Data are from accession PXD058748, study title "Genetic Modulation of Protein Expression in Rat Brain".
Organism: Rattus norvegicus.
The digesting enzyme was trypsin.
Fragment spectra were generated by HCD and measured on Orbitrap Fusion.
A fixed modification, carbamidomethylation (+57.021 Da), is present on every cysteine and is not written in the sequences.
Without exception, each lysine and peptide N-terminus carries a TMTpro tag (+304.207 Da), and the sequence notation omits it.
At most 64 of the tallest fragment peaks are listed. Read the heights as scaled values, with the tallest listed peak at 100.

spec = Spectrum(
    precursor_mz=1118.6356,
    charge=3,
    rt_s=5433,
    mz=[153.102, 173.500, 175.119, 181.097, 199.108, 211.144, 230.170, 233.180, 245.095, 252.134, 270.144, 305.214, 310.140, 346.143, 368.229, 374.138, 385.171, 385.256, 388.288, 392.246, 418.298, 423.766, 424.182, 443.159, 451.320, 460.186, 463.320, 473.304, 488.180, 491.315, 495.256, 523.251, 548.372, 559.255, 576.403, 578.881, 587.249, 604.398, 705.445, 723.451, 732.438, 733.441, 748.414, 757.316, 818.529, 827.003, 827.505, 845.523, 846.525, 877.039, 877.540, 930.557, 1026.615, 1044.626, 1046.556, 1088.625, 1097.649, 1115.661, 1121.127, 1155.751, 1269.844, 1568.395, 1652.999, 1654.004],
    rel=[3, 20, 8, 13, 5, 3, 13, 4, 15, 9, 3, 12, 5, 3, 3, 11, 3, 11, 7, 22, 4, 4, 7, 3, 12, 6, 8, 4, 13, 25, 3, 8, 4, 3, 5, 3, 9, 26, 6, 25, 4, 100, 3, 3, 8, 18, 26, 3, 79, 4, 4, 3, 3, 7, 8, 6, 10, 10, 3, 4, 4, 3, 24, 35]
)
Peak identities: {"175.119": "y1", "385.256": "y3", "723.451": "y6", "1155.751": "y7", "1652.999": "y12", "827.003": "y12++", "392.246": "b1", "491.315": "b2", "604.398": "b3", "733.441": "b4", "846.525": "b5", "1044.626": "b7", "1115.661": "b8", "368.229": "y3-NH3", "473.304": "b2-H2O", "1026.615": "b7-H2O", "1097.649": "b8-H2O", "463.320": "a2", "576.403": "a3", "705.445": "a4", "818.529": "a5", "181.097": "internal PT-H2O", "199.108": "internal PT", "211.144": "internal IP", "245.095": "internal PM[+15.9949]", "252.134": "internal PTA-H2O", "270.144": "internal PTA", "374.138": "internal PM[+15.9949]E", "385.171": "internal PSAE", "488.180": "internal PM[+15.9949]EN", "587.249": "internal PM[+15.9949]ENV", "930.557": "internal PSAEIK", "305.214": "whole tag", "827.505": "y12++ isotope", "1654.004": "y12 isotope"}
Candidate sequences:
1. SVIEIPTAPM[+15.9949]ENVPSAEIKPQIPIR 99%
Share of listed intensity explained: 78%
Cleavages seen: 12 of 24
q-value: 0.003
Measured neutral mass: 3352.885 Da
Residues whose order the peaks leave open: P6-T7, P9-V13, P14-I18, P20-I22, P23-I24